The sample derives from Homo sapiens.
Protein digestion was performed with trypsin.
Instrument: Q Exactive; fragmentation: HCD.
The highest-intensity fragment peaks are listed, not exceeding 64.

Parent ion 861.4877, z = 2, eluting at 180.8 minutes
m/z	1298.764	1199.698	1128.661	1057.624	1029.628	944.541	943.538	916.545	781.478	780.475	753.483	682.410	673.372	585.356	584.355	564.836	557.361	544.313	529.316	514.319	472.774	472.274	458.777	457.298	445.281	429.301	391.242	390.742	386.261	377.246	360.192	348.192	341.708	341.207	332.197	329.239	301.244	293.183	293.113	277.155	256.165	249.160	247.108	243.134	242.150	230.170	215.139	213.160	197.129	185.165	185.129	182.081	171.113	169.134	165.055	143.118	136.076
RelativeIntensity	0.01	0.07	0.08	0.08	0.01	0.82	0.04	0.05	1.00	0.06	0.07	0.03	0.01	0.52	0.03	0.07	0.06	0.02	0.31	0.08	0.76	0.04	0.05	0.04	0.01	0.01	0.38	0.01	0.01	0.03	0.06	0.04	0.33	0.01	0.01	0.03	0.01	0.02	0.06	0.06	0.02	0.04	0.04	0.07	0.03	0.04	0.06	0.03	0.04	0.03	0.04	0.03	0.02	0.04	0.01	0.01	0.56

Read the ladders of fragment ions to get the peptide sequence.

Precursor neutral mass is 1720.961 Da (m/z 861.4877, charge state 2+).

b ions, from the N-terminus, starting at a proton (1.007):
b1 329.239: +328.232 = V with the terminal +229.16
b2 386.261: +57.022 = G
b3 457.298: +71.037 = A
b4 514.319: +57.021 = G
b5 585.356: +71.037 = A
b6 682.410: +97.054 = P
b7 781.478: +99.068 = V
b8 944.541: +163.063 = Y
b9 1057.624: +113.083 = L/I
b10 1128.661: +71.037 = A
b11 1199.698: +71.037 = A
b12 1298.764: +99.066 = V
Whole peptide (MH+, less water) minus the last b ion: 405.19 = residues left unassigned

Putting the steps together: [+229.1629]-VGAGAPVYLAAV[gap 405.19]. This is not a full sequence. Mass does not tell L from I, so L stands for either.

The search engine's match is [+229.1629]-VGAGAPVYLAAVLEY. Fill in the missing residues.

Gap 405.19 -> LEY (405.190)
The peptide's calculated mass is 1720.960 Da.

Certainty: 0.99
Assigned peaks: Imm-Y at 136.076; int(AV-CO) at 143.118; int(PV-CO) at 169.134; int(AV) at 171.113; y1 at 182.081; int(LA) at 185.129; int(VL-CO) at 185.165; int(PV) at 197.129; int(VL) at 213.160; int(LE-CO) at 215.139; intact tag at 230.170; int(AAV) at 242.150; int(LE) at 243.134; int(YL-CO) at 249.160; int(LAA) at 256.165; int(YL) at 277.155; y2-H2O at 293.113; a1 at 301.244; b1 at 329.239; int(YLA) at 348.192; int(PVY) at 360.192; b2 at 386.261; a3 at 429.301; b3 at 457.298; b4 at 514.319; int(PVYLA) at 544.313; a5 at 557.361; b5 at 585.356; b6 at 682.410; a7 at 753.483; b7 at 781.478; a8 at 916.545; b8 at 944.541; a9 at 1029.628; b9 at 1057.624; b10 at 1128.661; b11 at 1199.698; b12 at 1298.764